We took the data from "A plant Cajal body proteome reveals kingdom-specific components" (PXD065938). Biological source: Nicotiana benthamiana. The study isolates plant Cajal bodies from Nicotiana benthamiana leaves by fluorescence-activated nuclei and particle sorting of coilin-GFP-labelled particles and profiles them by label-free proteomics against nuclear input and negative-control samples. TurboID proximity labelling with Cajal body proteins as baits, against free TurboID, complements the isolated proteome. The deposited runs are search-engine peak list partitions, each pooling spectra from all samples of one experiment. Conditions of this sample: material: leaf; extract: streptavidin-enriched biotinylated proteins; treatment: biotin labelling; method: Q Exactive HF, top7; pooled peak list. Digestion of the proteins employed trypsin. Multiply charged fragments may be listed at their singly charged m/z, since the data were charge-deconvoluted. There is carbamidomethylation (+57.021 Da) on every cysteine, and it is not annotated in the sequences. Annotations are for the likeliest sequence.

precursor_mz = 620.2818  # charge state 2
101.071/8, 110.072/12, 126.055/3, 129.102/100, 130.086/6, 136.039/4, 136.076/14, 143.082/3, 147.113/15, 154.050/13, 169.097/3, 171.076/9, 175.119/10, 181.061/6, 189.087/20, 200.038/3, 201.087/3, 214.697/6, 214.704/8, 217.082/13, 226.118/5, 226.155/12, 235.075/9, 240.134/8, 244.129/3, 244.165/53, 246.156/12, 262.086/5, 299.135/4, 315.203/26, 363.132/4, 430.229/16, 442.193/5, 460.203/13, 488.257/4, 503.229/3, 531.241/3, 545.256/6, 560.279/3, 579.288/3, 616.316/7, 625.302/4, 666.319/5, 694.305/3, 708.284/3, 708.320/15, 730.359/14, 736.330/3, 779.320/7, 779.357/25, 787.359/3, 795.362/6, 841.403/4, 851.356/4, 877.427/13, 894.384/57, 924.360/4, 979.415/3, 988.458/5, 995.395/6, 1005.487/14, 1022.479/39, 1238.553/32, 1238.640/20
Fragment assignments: 101.071: Q immonium; 171.076: b2-CH4SO; 175.119: y1; 235.075: b2; 246.156: y2; 299.135: b3-CH4SO; 363.132: b3; 488.257: y4; 616.316: y5; 730.359: y6; 877.427: y7; 988.458: y8-NH3; 1005.487: y8
What it could be: {"SM(+15.99)QFNQQNAR": "good, 90%"}
Modifications: oxidation on M2 | Precursor error: +2.3 ppm | Backbone bonds with an ion: 7 of 9 | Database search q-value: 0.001 | Observed mass: 1238.549 Da
Apparently also in the isolation window: SEKDAYDDAPK, charge 2, m/z 619.78; its peaks: 147.113: y1; 217.082: b2; 244.165: y2; 315.203: y3; 430.229: y4; 460.203: b4; 531.241: b5; 545.256: y5; 694.305: b6; 708.320: y6; 779.357: y7; 894.384: y8; 924.360: b8; 995.395: b9; 1022.479: y9